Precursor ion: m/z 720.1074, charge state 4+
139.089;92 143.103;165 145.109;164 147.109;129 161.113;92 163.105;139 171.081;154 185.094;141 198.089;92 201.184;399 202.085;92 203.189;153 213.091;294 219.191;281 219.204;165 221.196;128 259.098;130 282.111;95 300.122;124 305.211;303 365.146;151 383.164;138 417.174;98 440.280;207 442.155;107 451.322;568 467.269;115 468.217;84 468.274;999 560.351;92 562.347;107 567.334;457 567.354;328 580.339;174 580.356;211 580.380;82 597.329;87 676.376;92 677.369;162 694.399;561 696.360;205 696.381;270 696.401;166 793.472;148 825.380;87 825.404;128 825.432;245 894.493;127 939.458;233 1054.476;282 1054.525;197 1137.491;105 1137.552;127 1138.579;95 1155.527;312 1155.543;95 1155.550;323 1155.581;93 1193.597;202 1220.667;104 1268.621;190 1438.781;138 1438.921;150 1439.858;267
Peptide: [iTRAQ8plex]-YVEENDTLQSSNPDSTVNEK[iTRAQ8plex] (confidence 99%)
Formula: C107[13C]14H193N31[15N]2O47
Calculated mass: 2876.4137 Da
Mass error: -4.6 ppm
Bond coverage: 12 of 19
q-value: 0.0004
Protein: Ras GTPase-activating protein-binding protein (Ahy_B01g056636, A0A445AZ83)
Organism: Arachis hypogaea
Observed mass: 2876.400 Da
Order not fixed by the main ion series: D6-T7, Q9-N12, P13-T16
Ions assigned: tag ion 305.211; internal QSSN 417.174; a1 440.280; y1 451.322; b1 468.274; y2-H2O 562.347; b2 567.354; y2 580.356; y8 2+ 597.329; y3-NH3 677.369; y3 694.399; b3 696.381; y4 793.472; b4 825.432; b5 939.458; b7-H2O 1137.552; b7 1155.550; b8 1268.621

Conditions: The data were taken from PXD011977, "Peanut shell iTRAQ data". Sample from Arachis hypogaea. Recorded for this sample: run type: fraction series; material: shell; extract: high-pH reversed-phase peptide fraction; itraq channels: mixed treatment conditions. Digestion: trypsin. Which instrument? TripleTOF 5600.